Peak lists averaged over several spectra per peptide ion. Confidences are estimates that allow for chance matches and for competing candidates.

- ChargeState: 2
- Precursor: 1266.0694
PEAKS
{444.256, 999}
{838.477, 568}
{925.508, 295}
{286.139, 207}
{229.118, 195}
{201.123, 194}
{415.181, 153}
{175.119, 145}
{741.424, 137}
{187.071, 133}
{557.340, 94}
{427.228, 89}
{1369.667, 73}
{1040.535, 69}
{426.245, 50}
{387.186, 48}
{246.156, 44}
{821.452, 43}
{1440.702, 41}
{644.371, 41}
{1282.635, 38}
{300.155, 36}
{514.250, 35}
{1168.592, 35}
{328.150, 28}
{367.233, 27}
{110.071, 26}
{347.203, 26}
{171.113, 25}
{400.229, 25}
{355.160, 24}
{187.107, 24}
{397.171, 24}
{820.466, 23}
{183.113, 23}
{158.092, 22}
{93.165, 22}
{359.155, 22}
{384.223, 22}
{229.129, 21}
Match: DLGEVSGDSCQASNQDSPPSIPTAR [almost certain]
Modifications: none
From protein: Outer membrane lipoprotein RcsF (rcsF, P69411)
Organism: Escherichia coli
Fragment assignments:
444.256 → y4
838.477 → y8
925.508 → y9
286.139 → b3
229.118 → b2
201.123 → a2
415.181 → b4
175.119 → y1
741.424 → y7
187.071 → internal-GE
557.340 → y5
427.228 → y4-NH3
1369.667 → y13
1040.535 → y10
426.245 → y4-H2O
387.186 → a4
246.156 → y2
821.452 → y8-NH3
1440.702 → y14
644.371 → y6
1282.635 → y12
300.155 → internal-LGE
514.250 → b5
1168.592 → y11
347.203 → y3
171.113 → internal-LG
187.107 → internal-VS
397.171 → b4-H2O
820.466 → y8-H2O
158.092 → y1-NH3
359.155 → internal-VSGD
229.129 → y2-NH3

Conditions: Biological source: Escherichia coli. Ion dissociation was performed by HCD.